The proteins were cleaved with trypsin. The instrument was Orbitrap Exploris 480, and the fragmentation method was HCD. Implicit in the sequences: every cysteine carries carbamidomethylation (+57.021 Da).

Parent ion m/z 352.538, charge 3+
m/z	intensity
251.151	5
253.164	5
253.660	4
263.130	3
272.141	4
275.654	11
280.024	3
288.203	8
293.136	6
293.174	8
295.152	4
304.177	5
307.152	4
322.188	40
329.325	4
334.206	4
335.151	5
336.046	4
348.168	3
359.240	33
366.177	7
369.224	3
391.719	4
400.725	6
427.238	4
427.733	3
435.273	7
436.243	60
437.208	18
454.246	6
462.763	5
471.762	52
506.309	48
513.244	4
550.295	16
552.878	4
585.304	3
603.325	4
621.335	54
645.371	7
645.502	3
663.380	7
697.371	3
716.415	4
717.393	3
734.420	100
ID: LAHIDFLRA
Probability: 99%
Theoretical neutral mass: 1054.5924 Da
Matched intensity: 78%
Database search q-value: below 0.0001
Residues the ladder does not order: L7-A9
Labelled peaks: 251.15 = internal HI; 253.66 = y4++; 275.65 = b5++; 304.18 = b3-H2O+; 322.19 = b3+; 359.24 = y3+; 366.18 = internal HID; 427.24 = y7-H2O++; 427.73 = y7-NH3++; 435.27 = b4+; 436.24 = y7++; 471.76 = y8++; 506.31 = y4+; 513.24 = internal HIDF; 550.30 = b5+; 603.33 = y5-H2O+; 621.34 = y5+; 697.37 = b6+; 716.42 = y6-H2O+; 717.39 = y6-NH3+; 734.42 = y6+